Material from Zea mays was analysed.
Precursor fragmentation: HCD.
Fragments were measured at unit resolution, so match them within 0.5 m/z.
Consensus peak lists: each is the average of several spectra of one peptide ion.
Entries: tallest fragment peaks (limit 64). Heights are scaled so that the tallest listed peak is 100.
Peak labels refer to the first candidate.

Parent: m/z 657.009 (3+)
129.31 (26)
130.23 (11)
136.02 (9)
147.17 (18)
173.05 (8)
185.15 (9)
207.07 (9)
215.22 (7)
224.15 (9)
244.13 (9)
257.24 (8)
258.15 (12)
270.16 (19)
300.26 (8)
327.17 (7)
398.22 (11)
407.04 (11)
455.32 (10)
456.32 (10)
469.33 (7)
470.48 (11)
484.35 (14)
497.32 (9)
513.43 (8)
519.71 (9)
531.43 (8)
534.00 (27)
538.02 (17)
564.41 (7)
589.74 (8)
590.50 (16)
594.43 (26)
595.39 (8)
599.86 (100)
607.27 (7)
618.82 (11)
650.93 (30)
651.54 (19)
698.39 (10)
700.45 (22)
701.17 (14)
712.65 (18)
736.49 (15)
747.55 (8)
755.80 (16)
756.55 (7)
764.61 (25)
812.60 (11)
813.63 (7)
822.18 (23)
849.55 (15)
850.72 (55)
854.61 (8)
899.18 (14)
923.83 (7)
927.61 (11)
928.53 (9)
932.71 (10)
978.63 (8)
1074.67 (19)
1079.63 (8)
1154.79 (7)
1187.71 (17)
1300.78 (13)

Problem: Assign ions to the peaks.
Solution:
147.17: y1
812.60: y7
407.04: y7++
1074.67: y9
538.02: y9++
1187.71: y10
594.43: y10++
1300.78: y11
650.93: y11++
700.45: y12++
764.61: y13++
822.18: y14++
850.72: y15++
899.18: y16++
599.86: y16+++
618.82: y17+++
173.05: b2
270.16: b3
327.17: b4
257.24: y2-H2O
927.61: y8 or y17++
813.63: y7 13C

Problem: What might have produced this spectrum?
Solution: DGPGDQVLLFDRPANVQK, probability 0.99

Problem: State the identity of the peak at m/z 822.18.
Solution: m/z 822.18 corresponds to y14++, i.e. the last 14 residues (DQVLLFDRPANVQK), charge 2+.

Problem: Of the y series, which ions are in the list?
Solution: y1, y7, y9, y10, y11, y12, y13, y14, y15, y16 and y17.

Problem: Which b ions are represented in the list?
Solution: b2, b3 and b4.

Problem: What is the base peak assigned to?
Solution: m/z 599.86 represents y16+++, namely the last 16 residues (PGDQVLLFDRPANVQK), charge 3+.